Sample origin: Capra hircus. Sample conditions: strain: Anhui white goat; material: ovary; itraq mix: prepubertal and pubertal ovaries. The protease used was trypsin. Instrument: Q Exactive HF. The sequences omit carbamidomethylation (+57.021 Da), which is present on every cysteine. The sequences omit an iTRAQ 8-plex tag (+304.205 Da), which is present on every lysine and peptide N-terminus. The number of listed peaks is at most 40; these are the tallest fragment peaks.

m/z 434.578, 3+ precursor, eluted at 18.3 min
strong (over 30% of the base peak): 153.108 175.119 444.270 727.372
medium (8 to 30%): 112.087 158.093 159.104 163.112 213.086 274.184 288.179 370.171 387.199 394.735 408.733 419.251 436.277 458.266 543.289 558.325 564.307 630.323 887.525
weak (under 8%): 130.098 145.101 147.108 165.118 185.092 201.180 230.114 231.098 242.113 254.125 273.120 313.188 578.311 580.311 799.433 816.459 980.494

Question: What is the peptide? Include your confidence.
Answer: NRPSGVPDR (firm, 99%)

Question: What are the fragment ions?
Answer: 175.119 = y1; 727.372 = y7; 112.087 = imm R-NH3; 408.733 = b5 2+; 370.171 = y3-NH3; 630.323 = y6; 387.199 = y3; 558.325 = b2-NH3; 419.251 = b1; 543.289 = y5; 158.093 = y1-NH3; 458.266 = b6 2+; 564.307 = b8 2+; 288.179 = b2 2+; 213.086 = internal PD; 799.433 = b5-NH3; 816.459 = b5; 185.092 = internal PS; 273.120 = y2-NH3; 242.113 = internal PSG

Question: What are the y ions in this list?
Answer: y1, y3, y5, y6 and y7.